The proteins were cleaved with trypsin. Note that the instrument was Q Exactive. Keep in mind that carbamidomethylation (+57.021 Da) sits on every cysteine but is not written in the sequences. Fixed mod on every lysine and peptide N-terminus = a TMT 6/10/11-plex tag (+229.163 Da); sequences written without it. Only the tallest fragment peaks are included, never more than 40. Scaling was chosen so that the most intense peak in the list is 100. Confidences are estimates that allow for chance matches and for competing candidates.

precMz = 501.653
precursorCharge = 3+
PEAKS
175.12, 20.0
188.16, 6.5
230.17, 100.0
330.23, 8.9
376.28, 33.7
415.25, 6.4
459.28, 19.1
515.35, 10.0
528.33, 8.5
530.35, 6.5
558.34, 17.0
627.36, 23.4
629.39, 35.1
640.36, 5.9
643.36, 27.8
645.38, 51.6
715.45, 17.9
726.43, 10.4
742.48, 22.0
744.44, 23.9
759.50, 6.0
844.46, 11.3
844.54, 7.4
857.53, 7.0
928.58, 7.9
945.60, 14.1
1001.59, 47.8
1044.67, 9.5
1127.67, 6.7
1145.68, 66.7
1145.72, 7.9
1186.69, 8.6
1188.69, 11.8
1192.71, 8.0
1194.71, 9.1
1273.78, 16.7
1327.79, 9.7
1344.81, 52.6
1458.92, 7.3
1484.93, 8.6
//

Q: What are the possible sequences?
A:
#1 QTVSVLNRK (confidence 0.99)

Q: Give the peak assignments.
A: tag ion = 230.17, a1 = 330.23, y1 = 376.28, b2 = 459.28, y2-NH3 = 515.35, a3 = 530.35, b3 = 558.34, b4-H2O = 627.36, y3-NH3 = 629.39, b4 = 645.38, b5-H2O = 726.43, y4-NH3 = 742.48, b5 = 744.44, y4 = 759.50, b6 = 857.53, y6-NH3 = 928.58, y6 = 945.60, y7 = 1044.67, b8 = 1127.67, y8 = 1145.72

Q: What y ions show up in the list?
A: y1, y4, y6, y7 and y8.

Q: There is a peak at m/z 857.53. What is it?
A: The peak at m/z 857.53 is b6: the first 6 residues (QTVSVL), charge 1+.

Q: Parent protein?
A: Coenzyme A disulfide reductase (cdr, A0A5S9ETS7), residues 89 to 97; the same sequence is also encoded elsewhere (other genes: 1).

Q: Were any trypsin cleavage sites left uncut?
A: Yes; the enzyme missed 1, after R8.